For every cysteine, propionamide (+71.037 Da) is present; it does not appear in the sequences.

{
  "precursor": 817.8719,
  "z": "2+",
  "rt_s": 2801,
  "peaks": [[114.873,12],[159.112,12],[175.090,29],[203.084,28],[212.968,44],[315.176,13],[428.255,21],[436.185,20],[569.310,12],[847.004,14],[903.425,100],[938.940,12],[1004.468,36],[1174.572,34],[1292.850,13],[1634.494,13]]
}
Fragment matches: 436.185 [y3], 903.425 [y7], 1004.468 [y8], 1174.572 [y10], 203.084 [b2], 175.090 [a2]
Possible identities: {"AMEEGLTPQEICDK": "probable, 90%"}
Theoretical neutral mass: 1633.7328 Da
Precursor mass error: -2.1 ppm
Backbone bonds with an ion: 5 of 13
Measured neutral mass: 1633.729 Da
Residues the ladder does not order: A1-M2, G5-L6, P8-I11, C12-K14

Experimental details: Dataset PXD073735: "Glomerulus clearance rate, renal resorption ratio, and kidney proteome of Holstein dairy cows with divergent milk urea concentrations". Sample: Bos taurus. Sample details: strain: German Holstein; material: kidney cortex and medulla; medium: total mixed ration, 15% crude protein. Digest: trypsin. Recorded on Q Exactive HF.